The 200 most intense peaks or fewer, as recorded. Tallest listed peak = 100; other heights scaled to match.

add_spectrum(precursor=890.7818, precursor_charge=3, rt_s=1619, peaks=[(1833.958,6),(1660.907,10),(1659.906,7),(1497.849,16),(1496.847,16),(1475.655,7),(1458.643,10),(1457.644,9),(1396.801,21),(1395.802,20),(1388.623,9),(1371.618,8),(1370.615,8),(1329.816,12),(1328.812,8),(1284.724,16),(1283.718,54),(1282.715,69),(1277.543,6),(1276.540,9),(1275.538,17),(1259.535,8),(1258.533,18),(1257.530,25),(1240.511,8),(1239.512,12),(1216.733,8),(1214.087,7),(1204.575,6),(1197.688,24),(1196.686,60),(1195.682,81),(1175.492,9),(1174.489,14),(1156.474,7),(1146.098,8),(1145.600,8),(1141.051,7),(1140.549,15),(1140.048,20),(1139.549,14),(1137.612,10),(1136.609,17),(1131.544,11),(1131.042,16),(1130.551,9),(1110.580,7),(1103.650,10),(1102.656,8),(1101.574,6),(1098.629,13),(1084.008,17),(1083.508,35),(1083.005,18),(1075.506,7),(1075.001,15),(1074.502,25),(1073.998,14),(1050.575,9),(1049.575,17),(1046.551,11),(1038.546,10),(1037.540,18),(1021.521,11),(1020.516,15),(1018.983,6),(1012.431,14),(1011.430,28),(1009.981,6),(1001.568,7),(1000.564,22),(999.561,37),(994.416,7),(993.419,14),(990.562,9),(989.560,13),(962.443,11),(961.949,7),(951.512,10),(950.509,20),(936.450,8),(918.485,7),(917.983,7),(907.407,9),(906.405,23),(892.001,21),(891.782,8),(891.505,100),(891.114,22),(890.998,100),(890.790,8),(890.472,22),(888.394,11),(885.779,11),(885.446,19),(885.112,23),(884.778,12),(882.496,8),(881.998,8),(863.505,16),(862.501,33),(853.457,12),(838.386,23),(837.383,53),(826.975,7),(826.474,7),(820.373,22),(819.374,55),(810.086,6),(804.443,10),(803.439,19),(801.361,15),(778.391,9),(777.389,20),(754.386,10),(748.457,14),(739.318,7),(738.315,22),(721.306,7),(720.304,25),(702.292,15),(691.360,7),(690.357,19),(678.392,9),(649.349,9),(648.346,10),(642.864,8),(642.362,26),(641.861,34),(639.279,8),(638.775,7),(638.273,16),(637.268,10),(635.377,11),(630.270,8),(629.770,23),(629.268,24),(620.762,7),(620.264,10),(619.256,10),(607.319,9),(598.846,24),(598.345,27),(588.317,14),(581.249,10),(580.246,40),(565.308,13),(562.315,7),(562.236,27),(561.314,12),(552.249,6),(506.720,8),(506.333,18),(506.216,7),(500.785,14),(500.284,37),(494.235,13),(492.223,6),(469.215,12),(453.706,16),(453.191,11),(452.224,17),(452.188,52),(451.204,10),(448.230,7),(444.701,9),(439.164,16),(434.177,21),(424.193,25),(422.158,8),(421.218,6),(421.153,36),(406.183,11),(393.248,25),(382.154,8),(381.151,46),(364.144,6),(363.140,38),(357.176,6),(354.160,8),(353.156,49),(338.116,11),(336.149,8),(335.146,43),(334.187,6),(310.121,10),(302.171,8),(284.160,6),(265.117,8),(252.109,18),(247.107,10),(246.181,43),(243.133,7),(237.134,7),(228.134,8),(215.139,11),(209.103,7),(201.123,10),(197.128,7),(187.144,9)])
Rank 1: EGGHAQGTVC(pam)YTISPVHNLELFVK (high, 90%)
Formula: C119H184N32O36S; Monoisotopic mass: 2669.3272 Da; Precursor mass error: -1.3 ppm; Explained intensity: 71%; Bond coverage: 19 of 23; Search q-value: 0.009; From protein: Conserved carboxylase region (Cthe_0701, A3DDA7); Organism: Acetivibrio thermocellus; Order not shown by the fragments: E1-H4, V23-K24
Assignments: 246.18 y2, 393.25 y3, 197.13 y3²⁺, 506.33 y4, 635.38 y5, 748.46 y6, 862.50 y7, 999.56 y8, 500.28 y8²⁺, 1098.63 y9, 1195.68 y10, 598.35 y10²⁺, 1282.72 y11, 641.86 y11²⁺, 1395.80 y12, 1496.85 y13, 1659.91 y14, 1833.96 y15, 1145.60 y20²⁺, 381.15 b4, 452.19 b5, 580.25 b6, 637.27 b7, 738.32 b8, 837.38 b9, 1011.43 b10, 506.22 b10²⁺, 1174.49 b11, 1275.54 b12, 638.27 b12²⁺, 1388.62 b13, 1475.66 b14, 961.95 b18²⁺, 1083.01 b20²⁺, 1139.55 b21²⁺, 1037.54 y18-NH3²⁺, 1101.57 y19-NH3²⁺, 363.14 b4-H2O, 434.18 b5-H2O, 562.24 b6-H2O, 619.26 b7-H2O, 720.30 b8-H2O, 819.37 b9-H2O, 993.42 b10-H2O, 1156.47 b11-H2O, 1257.53 b12-H2O, 629.27 b12-H2O²⁺, 1370.62 b13-H2O, 1457.64 b14-H2O, 1458.64 b14-NH3, 1009.98 b19-NH3²⁺, 1074.00 b20-H2O²⁺, 1074.50 b20-NH3²⁺, 1130.55 b21-H2O²⁺, 1131.04 b21-NH3²⁺, 1204.58 b22-NH3²⁺, 353.16 a4, 424.19 a5, 552.25 a6, 884.78 prec-H2O³⁺, 885.11 prec-NH3³⁺, 187.14 int. TI-CO, 201.12 int. TV, 209.10 int. HA, 215.14 int. TI, 228.13 int. NL, 237.13 int. VH, 243.13 int. LE, 247.11 int. YT-H2O, 252.11 int. HN, 265.12 int. YT, 284.16 int. SPV, 302.17 int. TIS, 310.12 int. C(pam)Y-CO, 334.19 int. PVH, 338.12 int. C(pam)Y, 357.18 int. NLE, 421.15 int. C(pam)YT-H2O, 421.22 int. SPVH, 439.16 int. C(pam)YT, 448.23 int. PVHN, 494.24 int. HNLE, 561.31 int. PVHNL, 690.36 int. PVHNLE, 354.16 a4+i, 364.14 b4-H2O+i, 382.15 b4+i, 422.16 int. C(pam)YT-H2O+i, 453.19 b5+i, 500.79 y8²⁺+i, 506.72 b10²⁺+i, 562.32 int. PVHNL+i, 581.25 b6+i, 598.85 y10²⁺+i, 629.77 b12-H2O²⁺+i, 630.27 b12-H2O²⁺+2i, 638.78 b12²⁺+i, 639.28 b12²⁺+2i, 642.36 y11²⁺+i, 642.86 y11²⁺+2i, 691.36 int. PVHNLE+i, 721.31 b8-H2O+i, 739.32 b8+i, 820.37 b9-H2O+i, 838.39 b9+i, 863.51 y7+i, 885.45 prec-NH3³⁺+i, 885.78 prec-NH3³⁺+2i, 962.44 b18²⁺+i, 994.42 b10-H2O+i, 1000.56 y8+i, 1001.57 y8+2i, 1012.43 b10+i, 1075.00 b20-NH3²⁺+i, 1075.51 b20-NH3²⁺+2i, 1083.51 b20²⁺+i, 1084.01 b20²⁺+2i, 1131.54 b21-NH3²⁺+i, 1140.05 b21²⁺+i, 1140.55 b21²⁺+2i, 1141.05 b21²⁺+3i, 1146.10 y20²⁺+i, 1175.49 b11+i, 1196.69 y10+i, 1197.69 y10+2i, 1258.53 b12-H2O+i, 1259.54 b12-H2O+2i, 1276.54 b12+i, 1277.54 b12+2i, 1283.72 y11+i, 1284.72 y11+2i, 1371.62 b13-H2O+i, 1396.80 y12+i, 1497.85 y13+i, 1660.91 y14+i

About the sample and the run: enzyme=trypsin. Mass spectrometer: Q Exactive. Fragmentation method: HCD.